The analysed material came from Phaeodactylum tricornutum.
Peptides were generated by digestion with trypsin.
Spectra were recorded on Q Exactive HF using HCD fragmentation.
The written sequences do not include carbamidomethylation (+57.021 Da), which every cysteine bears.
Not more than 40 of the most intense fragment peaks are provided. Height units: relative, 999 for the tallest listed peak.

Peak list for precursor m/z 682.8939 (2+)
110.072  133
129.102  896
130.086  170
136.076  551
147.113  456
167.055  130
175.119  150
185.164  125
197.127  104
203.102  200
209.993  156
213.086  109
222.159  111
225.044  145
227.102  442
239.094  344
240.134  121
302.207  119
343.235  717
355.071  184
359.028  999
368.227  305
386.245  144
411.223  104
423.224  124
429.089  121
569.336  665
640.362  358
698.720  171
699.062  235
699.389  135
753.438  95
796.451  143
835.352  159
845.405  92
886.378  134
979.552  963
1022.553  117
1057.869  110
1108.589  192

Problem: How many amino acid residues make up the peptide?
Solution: Its length is 12 residues.

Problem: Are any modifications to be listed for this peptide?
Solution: None to report.

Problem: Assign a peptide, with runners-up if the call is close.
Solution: KKEPEIAPEPVK (confidence 99%)

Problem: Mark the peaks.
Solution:
129.102 y1-H2O
130.086 y1-NH3
147.113 y1
197.127 int. PV
227.102 int. EP
343.235 y3
368.227 b3-H2O
386.245 b3
411.223 int. PEIA
423.224 int. PEPV
569.336 y5
640.362 y6
753.438 y7
796.451 b7
979.552 y9
1022.553 b9
1108.589 y10